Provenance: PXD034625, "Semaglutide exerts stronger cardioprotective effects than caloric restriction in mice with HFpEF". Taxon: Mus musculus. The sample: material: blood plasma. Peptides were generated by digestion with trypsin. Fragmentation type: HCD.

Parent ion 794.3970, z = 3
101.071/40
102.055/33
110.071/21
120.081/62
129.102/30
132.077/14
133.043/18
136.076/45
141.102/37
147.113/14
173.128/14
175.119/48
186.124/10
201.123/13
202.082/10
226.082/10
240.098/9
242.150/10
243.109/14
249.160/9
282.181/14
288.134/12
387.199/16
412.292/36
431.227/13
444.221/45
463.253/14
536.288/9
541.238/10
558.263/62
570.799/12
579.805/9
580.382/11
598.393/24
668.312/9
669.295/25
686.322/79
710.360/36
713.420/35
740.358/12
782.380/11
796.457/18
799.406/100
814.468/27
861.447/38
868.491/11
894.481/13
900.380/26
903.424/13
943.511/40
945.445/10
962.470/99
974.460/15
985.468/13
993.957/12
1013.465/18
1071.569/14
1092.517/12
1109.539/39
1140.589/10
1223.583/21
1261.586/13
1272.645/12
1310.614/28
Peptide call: (cam)-KLISVDTEQSNFYLQNGPDR
Confidence in the match: 75%
Alternatives: K(cam)LISVDTEQSNFYLQNGPDR (confidence 15%)
From protein: Ceruloplasmin (Cp, Q61147) | Residues: 43-62 | Protein's organism: Mus musculus
Matched peaks (first sequence):
  799.41 y7
  962.47 y8
  686.32 y6
  558.26 y5
  120.08 immonium F
  175.12 y1
  444.22 y4
  136.08 immonium Y
  943.51 b8
  101.07 immonium Q
  1109.54 y9
  141.10 b2-H2O++
  710.36 b12++
  412.29 b3
  713.42 b6
  102.06 immonium E
  1310.61 y11
  814.47 b7
  669.30 y6-NH3
  598.39 b5
  1223.58 y10
  796.46 b7-H2O
  387.20 y3
  1071.57 b9
  282.18 b2-NH3
  243.11 QN internal
  463.25 b8-H2O++
  173.13 IS-CO internal
  201.12 IS internal
  1272.65 b11
  1092.52 y9-NH3
  570.80 b10-H2O++
  580.38 b5-H2O
  782.38 y7-NH3
  202.08 SN internal
  186.12 b1
  945.45 y8-NH3
  242.15 LQ internal
  541.24 y5-NH3
  1140.59 b10-H2O
  579.81 b10++
  668.31 y6-H2O
  536.29 b9++